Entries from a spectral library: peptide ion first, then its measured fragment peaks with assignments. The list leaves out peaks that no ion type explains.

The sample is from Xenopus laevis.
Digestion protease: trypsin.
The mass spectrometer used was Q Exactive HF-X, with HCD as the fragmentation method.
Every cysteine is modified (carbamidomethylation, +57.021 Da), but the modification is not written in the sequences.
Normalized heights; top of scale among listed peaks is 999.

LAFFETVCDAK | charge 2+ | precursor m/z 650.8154
102.055		54 [imm. E]
120.081		999 [imm. F]
129.102		153 [y1-18]
130.086		69 [y1-17]
133.043		62 [imm. C(cam)]
147.113		101 [y1]
157.133		285 [a2]
185.128		343 [b2]
191.118		44 [internal-AF-28]
201.123		40 [y2-17]
218.150		112 [y2]
219.113		39 [internal-AF]
267.149		289 [internal-FF-28]
276.065		67 [internal-CD]
277.118		64 [internal-FE]
295.143		97 [internal-FF]
332.196		110 [b3]
333.176		70 [y3]
347.101		54 [internal-CDA]
378.165		40 [internal-FET]
493.206		275 [y4]
592.277		125 [y5]
693.322		306 [y6]
804.355		81 [y7-18]
822.365		410 [y7]
969.434		348 [y8]
1116.500		169 [y9]
1187.535		71 [y10]
Certainty: 99%

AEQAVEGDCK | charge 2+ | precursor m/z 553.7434
101.071		544 [imm. Q]
102.055		294 [imm. E]
129.102		354 [y1-18]
130.086		72 [y1-17]
133.043		82 [imm. C(cam)]
143.118		37 [internal-AV-28]
147.113		171 [y1]
171.113		55 [internal-AV]
172.108		85 [internal-QA-28]
173.092		891 [a2]
183.077		59 [b2-18]
200.103		131 [internal-QA]
201.087		658 [b2]
229.119		50 [internal-VE]
240.098		98 [internal-EQ-18]
258.109		113 [internal-EQ]
289.133		92 [y2-18]
290.118		42 [y2-17]
299.172		57 [internal-QAV]
302.099		53 [internal-EGD]
307.144		999 [y2]
311.135		119 [b3-18]
312.120		31 [b3-17]
329.146		357 [b3]
333.086		52 [internal-GDC]
372.187		31 [a4]
382.173		37 [b4-18]
400.185		165 [b4]
401.168		42 [internal-VEGD]
422.171		120 [y3]
444.697		364 [y8-18^2+]
462.129		33 [internal-EGDC]
479.192		676 [y4]
499.250		30 [b5]
590.225		261 [y5-18]
608.235		846 [y5]
707.303		601 [y6]
778.340		702 [y7]
888.390		93 [y8-18]
889.373		334 [y8-17]
906.398		176 [y8]
Certainty: 99%

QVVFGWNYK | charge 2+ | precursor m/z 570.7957
101.071		99 [a1]
120.081		889 [imm. F]
129.102		358 [y1-18]
130.086		154 [y1-17]
136.076		313 [imm. Y]
147.113		258 [y1]
159.092		306 [imm. W]
200.139		999 [a2]
210.124		507 [b2-18]
211.108		117 [b2-17]
219.150		168 [internal-VF-28]
228.134		357 [b2]
244.108		139 [internal-GW]
247.144		63 [internal-VF]
250.118		107 [internal-NY-28]
278.114		62 [internal-NY]
292.166		53 [y2-18]
301.129		97 [internal-WN]
304.166		51 [internal-VFG]
309.192		205 [b3-18]
310.176		530 [y2]
327.202		113 [b3]
358.150		191 [internal-GWN]
391.176		81 [internal-FGW]
407.192		162 [y3-17]
424.219		435 [y3]
456.260		50 [b4-18]
505.219		117 [internal-FGWN]
513.282		110 [b5-18]
521.213		56 [internal-GWNY]
561.790		238 [p-18^2+]
593.271		45 [y4-17]
610.300		204 [y4]
667.319		879 [y5]
699.363		56 [b6-18]
797.363		82 [y6-17]
813.405		159 [b7-18]
814.388		821 [y6]
896.436		54 [y7-17]
913.455		640 [y7]
1012.528		56 [y8]
Certainty: 99%

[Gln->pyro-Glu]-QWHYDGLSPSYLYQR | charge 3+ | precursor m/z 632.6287
110.072		360 [imm. H]
136.076		755 [imm. Y]
157.097		340 [internal-SP-28]
167.082		96 [internal-SP-18]
175.119		263 [y1]
185.092		348 [internal-SP]
258.146		55 [internal-GLS]
286.151		103 [y2-17]
303.178		123 [y2]
330.144		86 [internal-PSY-18]
348.155		61 [internal-PSY]
385.647		50 [b6^2+]
407.183		147 [a3]
416.154		52 [internal-HYD]
435.178		678 [b3]
463.741		319 [y7^2+]
466.241		648 [y3]
562.299		52 [y4-17]
570.245		118 [a4]
579.326		680 [y4]
598.241		231 [b4]
713.269		415 [b5]
742.388		533 [y5]
770.288		999 [b6]
811.411		67 [y6-18]
829.421		791 [y6]
855.379		304 [a7]
883.374		414 [b7]
908.462		117 [y7-18]
909.447		45 [y7-17]
926.474		617 [y7]
952.395		498 [b8-18]
970.405		253 [b8]
1013.506		90 [y8]
1136.481		104 [b10-18]
Certainty: 99%

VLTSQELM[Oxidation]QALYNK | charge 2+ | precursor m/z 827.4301
101.071		143 [imm. Q]
129.102		877 [y1-18]
130.086		158 [y1-17]
136.075		208 [imm. Y]
147.113		253 [y1]
185.165		999 [a2]
189.087		74 [internal-TS]
213.160		623 [b2]
215.139		133 [internal-LT]
216.098		95 [internal-SQ]
243.133		82 [internal-EL]
244.129		118 [y2-17]
261.156		388 [y2]
314.207		154 [b3]
424.219		284 [y3]
537.302		143 [y4]
608.339		109 [y5]
658.341		74 [b6]
736.395		153 [y6]
883.431		129 [y7]
932.523		82 [y8-64]
996.517		185 [y8]
1125.554		135 [y9]
1340.646		106 [y11]
1441.707		72 [y12]
1442.711		78 [y12 isotope]
Certainty: 99%